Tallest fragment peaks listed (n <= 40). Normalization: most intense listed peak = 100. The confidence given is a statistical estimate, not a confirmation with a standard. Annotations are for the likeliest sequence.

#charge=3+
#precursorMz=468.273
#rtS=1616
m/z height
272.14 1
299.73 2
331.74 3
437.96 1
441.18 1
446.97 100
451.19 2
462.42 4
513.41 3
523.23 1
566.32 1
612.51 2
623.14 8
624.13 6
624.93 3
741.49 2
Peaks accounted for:
m/z 462.42: p-H2O³⁺
m/z 513.41: b3
m/z 331.74: y5²⁺
m/z 612.51: b4
m/z 741.49: b5
ID: [TMT6plex]-ALVVEM[Oxidation]SRPR (0.85)
Monoisotopic mass: 1401.7965 Da
Matched intensity: 10%
Cleavages seen: 3 of 9
Measured neutral mass: 1401.797 Da
Residues whose order the peaks leave open: A1-V3, M6-R10

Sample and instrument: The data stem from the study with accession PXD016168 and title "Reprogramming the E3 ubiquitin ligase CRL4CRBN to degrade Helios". The sample derives from Homo sapiens. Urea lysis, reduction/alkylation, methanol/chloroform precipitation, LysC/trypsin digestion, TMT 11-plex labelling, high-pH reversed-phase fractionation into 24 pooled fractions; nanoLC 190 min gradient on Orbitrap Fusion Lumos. Sample details: run type: fraction series; strain: Jurkat; material: cells; health: T-cell acute lymphoblastic leukemia cell line; time: 4 hours; tmt channels: vehicle (DMSO) x3, ALV1 1 µM, ALV2 1 µM; fraction: 11. Digested with trypsin. Spectra were acquired by CID fragmentation; the instrument was Orbitrap Fusion Lumos. Expect fragment mass errors of up to 0.5 m/z.